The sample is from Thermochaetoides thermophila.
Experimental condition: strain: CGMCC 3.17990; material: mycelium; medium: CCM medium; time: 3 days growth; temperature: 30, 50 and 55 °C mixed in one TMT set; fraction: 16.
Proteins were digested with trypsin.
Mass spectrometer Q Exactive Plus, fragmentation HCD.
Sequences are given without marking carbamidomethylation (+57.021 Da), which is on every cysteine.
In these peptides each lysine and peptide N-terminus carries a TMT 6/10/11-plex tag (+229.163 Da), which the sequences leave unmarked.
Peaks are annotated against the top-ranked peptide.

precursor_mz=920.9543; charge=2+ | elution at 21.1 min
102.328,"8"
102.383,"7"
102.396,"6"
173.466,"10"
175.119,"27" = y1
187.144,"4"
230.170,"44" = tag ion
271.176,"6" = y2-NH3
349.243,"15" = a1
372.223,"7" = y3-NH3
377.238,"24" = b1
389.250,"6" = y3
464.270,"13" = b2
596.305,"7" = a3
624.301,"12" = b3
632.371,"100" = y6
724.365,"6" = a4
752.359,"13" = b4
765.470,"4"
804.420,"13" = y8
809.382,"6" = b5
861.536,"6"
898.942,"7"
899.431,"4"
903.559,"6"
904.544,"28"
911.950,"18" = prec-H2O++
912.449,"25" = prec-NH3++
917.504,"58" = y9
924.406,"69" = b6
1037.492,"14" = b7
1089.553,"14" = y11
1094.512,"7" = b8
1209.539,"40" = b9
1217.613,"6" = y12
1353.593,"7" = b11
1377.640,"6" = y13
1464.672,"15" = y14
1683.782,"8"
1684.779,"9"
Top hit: FSCQGDIGN[Deamidated]GSVTLR
Confidence: 0.99
Chemical formula: C74[13C]4H126N21[15N]O27S
Calculated monoisotopic mass: 1839.8988 Da
Backbone bonds with an ion: 12 of 14
Protein match: Proliferating cell nuclear antigen (CTHT_0061010, G0SF70)
Location: 169-183